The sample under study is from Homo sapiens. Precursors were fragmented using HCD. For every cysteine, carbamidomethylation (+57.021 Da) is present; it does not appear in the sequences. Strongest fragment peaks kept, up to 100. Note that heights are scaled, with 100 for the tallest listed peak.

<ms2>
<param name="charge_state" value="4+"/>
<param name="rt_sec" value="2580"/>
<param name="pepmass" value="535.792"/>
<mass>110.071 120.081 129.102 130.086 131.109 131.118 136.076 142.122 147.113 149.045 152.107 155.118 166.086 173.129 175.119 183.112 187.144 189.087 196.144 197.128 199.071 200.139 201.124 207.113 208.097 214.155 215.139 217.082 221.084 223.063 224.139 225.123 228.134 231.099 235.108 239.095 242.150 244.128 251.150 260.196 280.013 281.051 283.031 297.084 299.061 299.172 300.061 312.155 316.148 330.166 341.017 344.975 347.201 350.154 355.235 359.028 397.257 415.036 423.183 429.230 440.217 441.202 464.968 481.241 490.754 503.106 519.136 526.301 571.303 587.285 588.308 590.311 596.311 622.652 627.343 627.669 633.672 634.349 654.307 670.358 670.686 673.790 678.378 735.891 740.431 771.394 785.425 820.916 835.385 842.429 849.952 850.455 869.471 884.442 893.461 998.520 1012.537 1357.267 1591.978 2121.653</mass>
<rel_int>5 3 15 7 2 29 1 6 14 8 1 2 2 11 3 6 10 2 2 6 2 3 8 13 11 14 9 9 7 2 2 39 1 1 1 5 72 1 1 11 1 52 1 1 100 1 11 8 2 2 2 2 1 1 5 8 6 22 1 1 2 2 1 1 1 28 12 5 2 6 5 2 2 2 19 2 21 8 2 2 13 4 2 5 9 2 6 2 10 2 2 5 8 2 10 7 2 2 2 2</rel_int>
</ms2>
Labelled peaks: 110.071 H immonium, 129.102 y1-H2O, 130.086 y1-NH3, 147.113 y1, 214.155 a2, 224.139 b2-H2O, 225.123 b2-NH3, 242.150 b2, 260.196 y2, 312.155 internal LSE-H2O, 316.148 internal SEV, 330.166 internal LSE, 355.235 b3, 397.257 y3, 481.241 internal LTEH, 490.754 y8-H2O++, 526.301 y4, 571.303 b5, 627.343 y5, 627.669 b16+++, 633.672 y16+++, 678.378 y11++, 735.891 y12++, 740.431 y6, 785.425 y13++, 849.952 y14++, 869.471 y7, 884.442 y15-H2O++, 893.461 y15++, 998.520 y8
ID: IQLSEVDKTKEELTEHIK
Probability correct: 99%
Also possible: n/a
Modifications: none | Measured neutral mass: 2139.139 Da | Order not fixed by the main ion series: I1-Q2, K8-K10